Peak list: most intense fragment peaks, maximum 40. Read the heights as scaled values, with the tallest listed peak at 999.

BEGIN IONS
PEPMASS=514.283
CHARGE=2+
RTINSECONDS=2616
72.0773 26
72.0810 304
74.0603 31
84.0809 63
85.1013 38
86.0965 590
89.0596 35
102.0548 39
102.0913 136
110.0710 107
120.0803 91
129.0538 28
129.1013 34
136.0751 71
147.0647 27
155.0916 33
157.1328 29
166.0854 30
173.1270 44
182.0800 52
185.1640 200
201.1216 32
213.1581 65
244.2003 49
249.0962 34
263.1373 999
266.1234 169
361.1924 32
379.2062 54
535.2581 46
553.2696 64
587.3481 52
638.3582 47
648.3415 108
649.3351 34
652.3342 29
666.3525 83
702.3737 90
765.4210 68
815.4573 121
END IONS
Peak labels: imm V (72.0810) | imm L/I (86.0965) | imm H (110.0710) | imm F (120.0803) | y1 (166.0854) | internal IS-CO (173.1270) | internal IV-CO (185.1640) | internal IS (201.1216) | internal IV (213.1581) | b2-NH3 (249.0962) | y2 (263.1373) | b2 (266.1234) | b3-H2O (361.1924) | b3 (379.2062) | b5-H2O (535.2581) | b5 (553.2696) | a6 (638.3582) | b6-H2O (648.3415) | b6-H2O 13C (649.3351) | b6 (666.3525) | b7 (765.4210)
Likeliest peptide: HQISSIVPF (0.99)
Modifications: none | Share of listed intensity explained: 77% | Backbone bonds with an ion: 6 of 8 | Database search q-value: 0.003 | From protein: Protein sel-1 homolog 3 (SEL1L3, Q68CR1) | Neutral mass: 1026.551 Da | Stretches of unproven order: H1-Q2

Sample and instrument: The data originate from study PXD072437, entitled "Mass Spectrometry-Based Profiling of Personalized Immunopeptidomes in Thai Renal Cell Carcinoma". Species: Homo sapiens. Sample details: material: kidney tumour tissue; clinical group: renal cell carcinoma; extract: HLA class I immunopeptides (W6/32 immunoprecipitation); fraction: 5. The peptides went into the measurement without being digested by a protease. Instrument | Q Exactive HF.